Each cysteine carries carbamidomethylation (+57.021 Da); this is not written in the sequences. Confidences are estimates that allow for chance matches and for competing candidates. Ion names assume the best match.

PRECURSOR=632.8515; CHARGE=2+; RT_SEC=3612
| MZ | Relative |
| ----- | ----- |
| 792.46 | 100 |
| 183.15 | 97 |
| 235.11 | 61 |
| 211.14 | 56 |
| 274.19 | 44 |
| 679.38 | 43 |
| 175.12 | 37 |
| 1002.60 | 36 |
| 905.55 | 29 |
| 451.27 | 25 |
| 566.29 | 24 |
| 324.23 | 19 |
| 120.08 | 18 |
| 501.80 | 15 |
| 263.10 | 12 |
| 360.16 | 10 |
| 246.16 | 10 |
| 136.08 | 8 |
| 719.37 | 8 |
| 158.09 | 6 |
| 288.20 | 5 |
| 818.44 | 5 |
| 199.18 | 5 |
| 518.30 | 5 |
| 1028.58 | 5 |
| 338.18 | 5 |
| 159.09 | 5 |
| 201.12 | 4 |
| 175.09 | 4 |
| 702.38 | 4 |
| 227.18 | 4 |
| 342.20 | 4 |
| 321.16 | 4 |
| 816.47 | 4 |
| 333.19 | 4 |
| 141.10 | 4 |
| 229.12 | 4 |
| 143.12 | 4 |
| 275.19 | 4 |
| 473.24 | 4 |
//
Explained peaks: y1 = 175.12, y2 = 338.18, y3 = 451.27, y4 = 566.29, y5 = 679.38, y6 = 792.46, y7 = 905.55, y8 = 1002.60, y8²⁺ = 501.80, b2 = 263.10, b3 = 360.16, b4 = 473.24, y1-NH3 = 158.09, y2-NH3 = 321.16, a2 = 235.11, int PI-CO = 183.15, int IL-CO = 199.18, int ID-CO = 201.12, int PI = 211.14, int IL = 227.18, int ID = 229.12, int PIL = 324.23, int LID = 342.20, immonium F = 120.08, immonium Y = 136.08
Shortlist:
- DFPILIDLYR: 0.99
Modifications: none
Chemical formula: C61H93N13O16
Calculated monoisotopic mass: 1263.6863 Da
Precursor error: +1.7 ppm
Intensity explained: 85%
Backbone bonds with an ion: 8 of 9
Protein's organism: Frankia alni
Probably mixed in: LWEGVLAVPLVGTLDSAR/3 at m/z 632.69, with y2 = 246.16, y3 = 333.19, y7 = 719.37, y8 = 818.44, y10 = 1028.58

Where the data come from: Taxonomy: Frankia alni ACN14a. Recorded for this sample: strain: ACN14a. Peptides were produced with trypsin as the protease. The experiment used Q Exactive as its mass spectrometer.